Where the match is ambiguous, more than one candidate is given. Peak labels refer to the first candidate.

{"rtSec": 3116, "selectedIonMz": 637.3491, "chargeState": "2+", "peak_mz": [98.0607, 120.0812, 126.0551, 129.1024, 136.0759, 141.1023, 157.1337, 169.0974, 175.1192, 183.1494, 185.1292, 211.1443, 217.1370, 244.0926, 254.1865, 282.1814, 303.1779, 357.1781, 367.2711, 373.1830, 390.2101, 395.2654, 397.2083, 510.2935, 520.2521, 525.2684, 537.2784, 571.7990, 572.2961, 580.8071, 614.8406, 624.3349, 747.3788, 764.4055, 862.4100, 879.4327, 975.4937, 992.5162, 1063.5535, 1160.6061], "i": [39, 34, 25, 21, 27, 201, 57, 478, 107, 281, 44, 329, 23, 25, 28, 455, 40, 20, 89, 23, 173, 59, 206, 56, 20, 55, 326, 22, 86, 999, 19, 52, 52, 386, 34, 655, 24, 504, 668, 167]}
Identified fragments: y1 +R (175.1192), y2 +Q (303.1779), y3 +S (390.2101), y4 +F (537.2784), y6 +QV (764.4055), y7 +D (879.4327), y8 +L (992.5162), y9 +A (1063.5535), y10 +P (1160.6061), y10²⁺ (580.8071), b2 +LP (211.1443), b3 +A (282.1814), b4 +L (395.2654), b5 +D (510.2935), y3-NH3 (373.1830), y4-NH3 (520.2521), y6-NH3 (747.3788), y7-NH3 (862.4100), y8-NH3 (975.4937), y10-H2O²⁺ (571.7990), y10-NH3²⁺ (572.2961), a2 (183.1494), a3 (254.1865), a4 (367.2711), int(PA-CO) (141.1023), int(AL-CO) (157.1337), int(PA) (169.0974), int(AL) (185.1292), int(DQ) (244.0926), int(LDQ) (357.1781), int(PALD) (397.2083), int(PALDQ) (525.2684), int(PALDQV) (624.3349), immonium F (120.0812)
Candidate: LPALDQVFSQR [99%]
Modified residues: none
Molecular formula: C57H92N16O17
Calculated mass: 1272.6826 Da
Intensity explained: 98%
From protein: Bifunctional aspartokinase/homoserine dehydrogenase (thrA, A0A6L9JP66)
Taxon: Photorhabdus laumondii

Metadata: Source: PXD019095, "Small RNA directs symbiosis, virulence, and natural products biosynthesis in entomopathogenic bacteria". Origin (species): Photorhabdus laumondii. Proteins were cut into peptides with trypsin. Analysis was carried out on Q Exactive.